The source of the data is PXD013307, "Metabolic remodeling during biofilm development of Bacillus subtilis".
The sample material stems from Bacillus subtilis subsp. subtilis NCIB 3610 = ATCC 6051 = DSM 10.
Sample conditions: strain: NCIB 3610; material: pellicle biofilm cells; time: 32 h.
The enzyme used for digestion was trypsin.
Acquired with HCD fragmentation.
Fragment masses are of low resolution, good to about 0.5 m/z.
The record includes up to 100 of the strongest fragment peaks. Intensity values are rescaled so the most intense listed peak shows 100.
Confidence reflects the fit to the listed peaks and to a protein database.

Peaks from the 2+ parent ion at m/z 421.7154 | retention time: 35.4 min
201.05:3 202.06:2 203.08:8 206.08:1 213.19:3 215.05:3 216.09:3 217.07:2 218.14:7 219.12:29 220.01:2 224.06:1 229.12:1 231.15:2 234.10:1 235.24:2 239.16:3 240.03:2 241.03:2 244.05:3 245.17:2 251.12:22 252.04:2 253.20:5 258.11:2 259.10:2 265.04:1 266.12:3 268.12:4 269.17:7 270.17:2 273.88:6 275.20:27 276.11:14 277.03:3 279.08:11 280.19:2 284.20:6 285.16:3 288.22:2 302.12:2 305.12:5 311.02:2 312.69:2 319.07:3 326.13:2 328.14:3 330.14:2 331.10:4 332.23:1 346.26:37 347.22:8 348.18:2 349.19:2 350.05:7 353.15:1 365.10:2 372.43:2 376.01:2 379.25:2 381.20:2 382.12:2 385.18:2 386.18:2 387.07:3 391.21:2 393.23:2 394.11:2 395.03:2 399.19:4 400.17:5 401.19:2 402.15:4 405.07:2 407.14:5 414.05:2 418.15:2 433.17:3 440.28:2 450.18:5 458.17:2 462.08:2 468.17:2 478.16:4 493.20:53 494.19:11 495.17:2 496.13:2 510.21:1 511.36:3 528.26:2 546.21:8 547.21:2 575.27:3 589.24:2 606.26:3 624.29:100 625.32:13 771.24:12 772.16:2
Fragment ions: 218.14 = y2; 275.20 = y3; 346.26 = y4; 493.20 = y5; 624.29 = y6; 771.24 = y7; 219.12 = b2; 350.05 = b3; 625.32 = b6; 494.19 = y5 13C; 772.16 = y7 13C
Best candidate: AFMFAGAK
Confidence: 99%
Close rivals: none
Molecular formula: C40H59N9O9S
Theoretical neutral mass: 841.4156 Da
Mass error: +0.7 ppm
Matched intensity: 52%
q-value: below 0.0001
Order not shown by the fragments: A7-K8